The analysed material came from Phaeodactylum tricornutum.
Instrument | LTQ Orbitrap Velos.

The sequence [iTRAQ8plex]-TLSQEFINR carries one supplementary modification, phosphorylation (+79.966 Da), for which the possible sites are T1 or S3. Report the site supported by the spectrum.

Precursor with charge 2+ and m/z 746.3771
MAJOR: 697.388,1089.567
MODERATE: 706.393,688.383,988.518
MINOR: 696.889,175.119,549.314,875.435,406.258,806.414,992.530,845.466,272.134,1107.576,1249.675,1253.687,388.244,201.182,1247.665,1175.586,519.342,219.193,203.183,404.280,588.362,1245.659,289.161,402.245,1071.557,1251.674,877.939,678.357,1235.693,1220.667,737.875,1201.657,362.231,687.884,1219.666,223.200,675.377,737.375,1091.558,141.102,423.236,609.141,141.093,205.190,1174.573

Answer: S3 ([iTRAQ8plex]-TLS[Phospho]QEFINR). Evidence: b1 at 406.258 and b2 at 519.342. Fits S3. Does not fit T1.

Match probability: 99%
Labelled peaks: 697.388 is prec-H3PO4^2+ | 988.518 is y8-H3PO4 | 175.119 is y1 | 549.314 is y4 | 875.435 is y7-H3PO4 | 406.258 is b1 | 806.414 is y6 | 992.530 is b6-H3PO4 | 845.466 is b5-H3PO4 | 272.134 is y2-NH3 | 519.342 is b2 | 588.362 is b3-H3PO4 | 289.161 is y2 | 402.245 is y3 | 678.357 is y5 | 1220.667 is b8-H3PO4 M+1 | 737.875 is prec-H2O^2+ M+1 | 1219.666 is b8-H3PO4 | 737.375 is prec-H2O^2+